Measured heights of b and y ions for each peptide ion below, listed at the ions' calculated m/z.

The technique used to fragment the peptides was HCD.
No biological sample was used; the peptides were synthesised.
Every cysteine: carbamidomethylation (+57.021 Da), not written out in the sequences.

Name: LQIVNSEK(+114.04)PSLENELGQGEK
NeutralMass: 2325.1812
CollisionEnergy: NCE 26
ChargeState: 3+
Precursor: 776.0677
mz: [147.11, 242.15, 276.16, 333.18, 355.23, 454.30, 461.24, 513.78, 518.26, 568.35, 631.34, 650.82, 760.38, 771.89, 784.42, 836.41, 848.43, 874.43, 879.93, 936.95, 986.48, 1003.47, 1026.02, 1026.56, 1043.03, 1107.06, 1116.55, 1203.59, 1300.64, 1542.78]
intensity: [30, 1000, 10, 80, 340, 80, 30, 10, 170, 30, 130, 300, 70, 210, 30, 40, 10, 170, 140, 280, 360, 180, 20, 80, 440, 20, 50, 60, 590, 30]
assignment: ["y1", "b2", "y2", "y3", "b3", "b4", "y4", "b8++", "y5", "b5", "y6", "y12++", "y7", "y13++", "b7", "y14++", "b14++", "y8", "y15++", "y16++", "y17++", "y9", "b18++", "b8", "y18++", "y19++", "y10", "y11", "y12", "y13"]

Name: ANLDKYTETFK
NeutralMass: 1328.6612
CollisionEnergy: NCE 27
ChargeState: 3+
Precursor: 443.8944
mz: [147.11, 186.09, 198.12, 294.18, 299.17, 313.16, 394.69, 395.23, 414.20, 458.74, 516.26, 524.27, 542.29, 572.80, 625.32, 629.82, 705.36, 788.38, 916.48, 1031.50]
intensity: [220, 540, 20, 170, 30, 50, 10, 320, 20, 370, 590, 310, 10, 1000, 410, 670, 20, 410, 90, 110]
assignment: ["y1", "b2", "y3++", "y2", "b3", "y5++", "y6++", "y3", "b4", "y7++", "y8++", "y4", "b5", "y9++", "y5", "y10++", "b6", "y6", "y7", "y8"]

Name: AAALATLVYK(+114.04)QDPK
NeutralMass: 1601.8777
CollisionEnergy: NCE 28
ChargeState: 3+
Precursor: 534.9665
mz: [143.08, 147.11, 214.12, 244.17, 327.20, 359.19, 398.24, 446.73, 487.25, 496.26, 499.29, 552.81, 603.33, 612.37, 638.85, 695.39, 711.44, 729.39, 730.91, 766.43, 892.45, 991.52, 1104.60, 1205.65, 1276.69]
intensity: [650, 50, 360, 1000, 90, 80, 30, 110, 180, 100, 40, 90, 180, 20, 310, 180, 20, 270, 250, 60, 800, 500, 170, 120, 60]
assignment: ["b2", "y1", "b3", "y2", "b4", "y3", "b5", "y6++", "y4", "y7++", "b6", "y8++", "y9++", "b7", "y10++", "y11++", "b8", "y5", "y12++", "y13++", "y6", "y7", "y8", "y9", "y10"]

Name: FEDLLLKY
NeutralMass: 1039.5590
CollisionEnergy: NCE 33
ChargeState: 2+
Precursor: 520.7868
mz: [182.08, 277.12, 310.18, 392.15, 423.26, 505.23, 536.34, 618.31, 649.43, 731.40, 764.46, 893.50]
intensity: [400, 600, 1000, 660, 370, 210, 200, 130, 140, 20, 510, 250]
assignment: ["y1", "b2", "y2", "b3", "y3", "b4", "y4", "b5", "y5", "b6", "y6", "y7"]

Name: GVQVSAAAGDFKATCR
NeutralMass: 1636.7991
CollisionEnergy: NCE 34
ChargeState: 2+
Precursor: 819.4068
mz: [157.10, 175.12, 285.16, 335.15, 384.22, 436.20, 471.26, 477.73, 507.23, 513.25, 542.29, 548.76, 584.28, 613.33, 627.80, 635.33, 677.33, 732.35, 741.36, 782.40, 897.42, 954.45, 1025.48, 1096.52, 1167.56, 1202.62, 1254.59, 1353.66, 1481.72]
intensity: [250, 90, 970, 40, 110, 70, 40, 30, 170, 50, 40, 80, 70, 40, 130, 100, 90, 70, 50, 520, 90, 510, 580, 590, 440, 10, 1000, 310, 20]
assignment: ["b2", "y1", "b3", "y2", "b4", "y3", "b5", "y8++", "y4", "y9++", "b6", "y10++", "y11++", "b7", "y12++", "y5", "y13++", "b15++", "y14++", "y6", "y7", "y8", "y9", "y10", "y11", "b13", "y12", "y13", "y14"]

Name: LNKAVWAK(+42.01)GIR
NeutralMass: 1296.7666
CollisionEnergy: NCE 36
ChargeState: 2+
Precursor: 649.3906
mz: [175.12, 228.13, 288.20, 345.22, 356.23, 392.23, 427.27, 515.33, 526.33, 535.83, 586.37, 592.85, 772.45, 871.51, 942.55, 1070.65, 1184.69]
intensity: [170, 140, 10, 100, 60, 100, 270, 80, 50, 110, 350, 10, 980, 1000, 1000, 230, 20]
assignment: ["y1", "b2", "y2", "y3", "b3", "b7++", "b4", "y4", "b5", "y9++", "y5", "y10++", "y6", "y7", "y8", "y9", "y10"]

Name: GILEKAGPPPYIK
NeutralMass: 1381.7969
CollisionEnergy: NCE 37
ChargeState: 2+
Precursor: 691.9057
mz: [147.11, 171.11, 260.20, 284.20, 383.73, 413.24, 423.26, 432.25, 480.78, 485.79, 520.31, 550.31, 562.31, 606.85, 612.37, 617.37, 669.39, 714.42, 766.45, 771.44, 842.48, 863.50, 970.57, 1099.61, 1123.61, 1212.70, 1236.70]
intensity: [480, 550, 350, 550, 110, 160, 110, 200, 20, 170, 380, 20, 20, 30, 220, 950, 240, 1000, 100, 950, 910, 30, 490, 290, 140, 150, 50]
assignment: ["y1", "b2", "y2", "b3", "b8++", "b4", "y3", "b9++", "b10++", "y9++", "y4", "y10++", "b11++", "y11++", "b6", "y5", "b7", "y6", "b8", "y7", "y8", "b9", "y9", "y10", "b11", "y11", "b12"]

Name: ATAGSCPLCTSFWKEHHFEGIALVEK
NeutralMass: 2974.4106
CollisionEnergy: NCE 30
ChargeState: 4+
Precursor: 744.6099
mz: [147.11, 173.09, 276.16, 301.15, 375.22, 388.18, 488.31, 559.34, 571.81, 640.34, 729.45, 740.03, 768.91, 810.08, 858.49, 861.95, 892.43, 911.44, 935.12, 979.00, 1005.56, 1029.53, 1109.54, 1166.08, 1214.61]
intensity: [311, 800, 289, 67, 200, 44, 67, 178, 244, 200, 156, 133, 156, 1000, 222, 200, 156, 378, 311, 244, 378, 267, 355, 178, 556]
assignment: ["y1", "b2", "y2", "b4", "y3", "b5", "y4", "y5", "y10++", "y11++", "y7", "y18+++", "y13++", "y20+++", "y8", "y14++", "y22+++", "y23+++", "y24+++", "y16++", "y9", "y17++", "y18++", "y19++", "y20++"]

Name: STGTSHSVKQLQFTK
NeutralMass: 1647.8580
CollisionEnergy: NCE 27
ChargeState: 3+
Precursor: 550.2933
mz: [147.11, 189.09, 248.16, 395.23, 446.77, 507.25, 523.29, 539.82, 608.35, 636.37, 651.86, 702.39, 730.90, 751.88, 764.43, 781.42, 892.53, 1078.63]
intensity: [20, 150, 20, 20, 10, 10, 20, 20, 40, 30, 60, 80, 1000, 40, 30, 110, 20, 10]
assignment: ["y1", "b2", "y2", "y3", "y7++", "b10++", "y4", "y9++", "y10++", "y5", "y11++", "y12++", "y13++", "b14++", "y6", "y14++", "y7", "y9"]